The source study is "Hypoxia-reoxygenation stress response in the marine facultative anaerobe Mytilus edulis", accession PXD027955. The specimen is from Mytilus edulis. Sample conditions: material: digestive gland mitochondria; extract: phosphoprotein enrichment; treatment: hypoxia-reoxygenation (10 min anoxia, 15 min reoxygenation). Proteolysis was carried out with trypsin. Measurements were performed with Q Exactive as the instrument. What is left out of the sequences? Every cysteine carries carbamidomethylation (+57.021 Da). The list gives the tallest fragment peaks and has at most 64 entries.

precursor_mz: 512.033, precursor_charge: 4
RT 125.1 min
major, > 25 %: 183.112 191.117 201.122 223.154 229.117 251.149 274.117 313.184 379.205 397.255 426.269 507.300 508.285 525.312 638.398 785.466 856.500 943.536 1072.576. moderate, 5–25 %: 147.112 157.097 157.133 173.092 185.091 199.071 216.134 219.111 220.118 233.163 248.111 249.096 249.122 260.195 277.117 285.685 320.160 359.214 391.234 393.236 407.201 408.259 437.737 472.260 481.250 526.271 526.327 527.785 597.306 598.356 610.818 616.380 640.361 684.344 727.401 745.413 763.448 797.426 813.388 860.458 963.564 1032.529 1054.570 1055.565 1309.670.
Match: LDPSKITAFESAFLQHIK
Confidence: confident
PTMs: none
Formula: C95H149N23O27
Calculated mass: 2044.0993 Da
Intensity explained: 71%
Residues whose order the peaks leave open: L1-D2, P3-F9
Ions assigned:
- y1, 147.112
- y2, 260.195
- y3, 397.255
- y4, 525.312
- y5, 638.398
- y6, 785.466
- y6++, 393.236
- y7, 856.500
- y8, 943.536
- y9, 1072.576
- b2, 229.117
- y4-H2O, 507.300
- y4-NH3, 508.285
- y9-H2O, 1054.570
- y9-H2O++, 527.785
- a2, 201.122
- internal PS-CO, 157.097
- internal TA, 173.092
- internal PS, 185.091
- internal AF-CO, 191.117
- internal SK, 216.134
- internal AF, 219.111
- internal HI-CO, 223.154
- internal FE-CO, 249.122
- internal HI, 251.149
- internal FE, 277.117
- internal PSK, 313.184
- internal TAF, 320.160
- internal LQH, 379.205
- internal PSKI, 426.269
- internal PSKITA, 598.356